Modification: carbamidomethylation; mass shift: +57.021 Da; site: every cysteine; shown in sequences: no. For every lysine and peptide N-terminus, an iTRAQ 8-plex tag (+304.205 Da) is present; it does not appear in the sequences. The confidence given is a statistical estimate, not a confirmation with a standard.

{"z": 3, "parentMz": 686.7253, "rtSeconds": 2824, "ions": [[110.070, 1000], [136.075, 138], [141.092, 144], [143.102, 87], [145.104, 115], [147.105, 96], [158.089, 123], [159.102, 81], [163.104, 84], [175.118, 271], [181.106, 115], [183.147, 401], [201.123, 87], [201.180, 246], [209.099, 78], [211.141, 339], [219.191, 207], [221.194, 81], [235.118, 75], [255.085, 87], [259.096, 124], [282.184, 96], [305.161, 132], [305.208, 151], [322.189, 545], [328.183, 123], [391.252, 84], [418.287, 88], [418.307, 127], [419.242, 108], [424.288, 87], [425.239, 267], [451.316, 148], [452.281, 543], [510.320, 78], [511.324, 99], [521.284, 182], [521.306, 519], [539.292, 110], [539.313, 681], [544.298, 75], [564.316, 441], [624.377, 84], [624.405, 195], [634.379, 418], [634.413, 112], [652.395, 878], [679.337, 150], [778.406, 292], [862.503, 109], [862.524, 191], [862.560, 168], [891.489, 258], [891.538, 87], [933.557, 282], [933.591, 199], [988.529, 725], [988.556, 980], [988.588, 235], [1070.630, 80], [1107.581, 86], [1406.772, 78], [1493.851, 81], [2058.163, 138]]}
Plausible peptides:
1. FSIPLAHPLVDLEFR | 0.99
Modifications: only the fixed ones
Mass error: -3.7 ppm
Backbone bonds with an ion: 12 of 14
Protein: Phospholipase D (Ahy_Scaffold1g107167, A0A444WUT3)
Interpreted peaks:
175.118 y1
322.189 y2
564.316 y4
679.337 y5
778.406 y6
891.489 y7
988.556 y8
1406.772 y12
452.281 b1
539.313 b2
652.395 b3
862.524 b5
933.557 b6
1070.630 b7
305.161 y2-NH3
1107.581 y9-H2O
521.306 b2-H2O
634.379 b3-H2O
424.288 a1
511.324 a2
624.405 a3
2058.163 parent
183.147 int IP-CO
201.123 int SI
211.141 int IP
235.118 int HP
328.183 int LVD
425.239 int PLVD
110.070 immonium H

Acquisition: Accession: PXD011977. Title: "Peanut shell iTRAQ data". Sample from Arachis hypogaea. The sample: run type: fraction series; material: shell; extract: high-pH reversed-phase peptide fraction; itraq channels: mixed treatment conditions. Proteins were cut into peptides with trypsin. Mass spectrometer used: TripleTOF 5600.